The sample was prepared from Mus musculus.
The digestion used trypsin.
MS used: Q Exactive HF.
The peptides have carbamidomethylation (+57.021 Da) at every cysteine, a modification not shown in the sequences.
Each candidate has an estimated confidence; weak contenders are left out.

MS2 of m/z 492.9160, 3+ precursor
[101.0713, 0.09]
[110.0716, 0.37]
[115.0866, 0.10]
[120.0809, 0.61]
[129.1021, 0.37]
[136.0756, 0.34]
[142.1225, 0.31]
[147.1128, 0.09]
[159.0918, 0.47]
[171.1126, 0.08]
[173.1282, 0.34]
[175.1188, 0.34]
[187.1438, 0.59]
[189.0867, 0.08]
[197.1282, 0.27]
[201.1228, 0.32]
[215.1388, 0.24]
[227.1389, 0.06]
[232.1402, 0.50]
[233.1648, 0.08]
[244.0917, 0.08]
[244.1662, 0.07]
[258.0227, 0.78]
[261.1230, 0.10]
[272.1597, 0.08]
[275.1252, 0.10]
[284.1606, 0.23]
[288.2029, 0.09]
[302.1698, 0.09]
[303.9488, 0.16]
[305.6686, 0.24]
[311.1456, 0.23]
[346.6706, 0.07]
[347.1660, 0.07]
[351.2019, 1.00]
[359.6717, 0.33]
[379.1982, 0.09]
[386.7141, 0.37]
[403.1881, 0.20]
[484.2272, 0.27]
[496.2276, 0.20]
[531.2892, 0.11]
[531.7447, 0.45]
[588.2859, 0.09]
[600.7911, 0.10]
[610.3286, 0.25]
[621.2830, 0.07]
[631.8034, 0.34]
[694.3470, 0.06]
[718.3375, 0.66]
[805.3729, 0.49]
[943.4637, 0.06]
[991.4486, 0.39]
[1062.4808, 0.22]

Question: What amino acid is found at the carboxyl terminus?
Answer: Arginine, i.e. R.

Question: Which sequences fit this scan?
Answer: {"ITSLAWSPHHDGR": "99%"}

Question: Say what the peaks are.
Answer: 110.0716 is immonium H; 159.0918 is immonium W; 173.1282 is internal SL-CO; 175.1188 is y(1); 187.1438 is a(2); 189.0867 is internal TS; 197.1282 is b(2)-H2O; 201.1228 is internal SL; 215.1388 is b(2); 232.1402 is y(2); 272.1597 is internal SLA; 275.1252 is internal HH; 284.1606 is b(3)-H2O; 302.1698 is b(3); 311.1456 is y(5)++; 347.1660 is y(3); 359.6717 is y(6)++; 403.1881 is y(7)++; 484.2272 is y(4); 496.2276 is y(8)++; 531.7447 is y(9)++; 588.2859 is y(10)++; 621.2830 is y(5); 631.8034 is y(11)++; 718.3375 is y(6); 805.3729 is y(7); 991.4486 is y(8); 1062.4808 is y(9)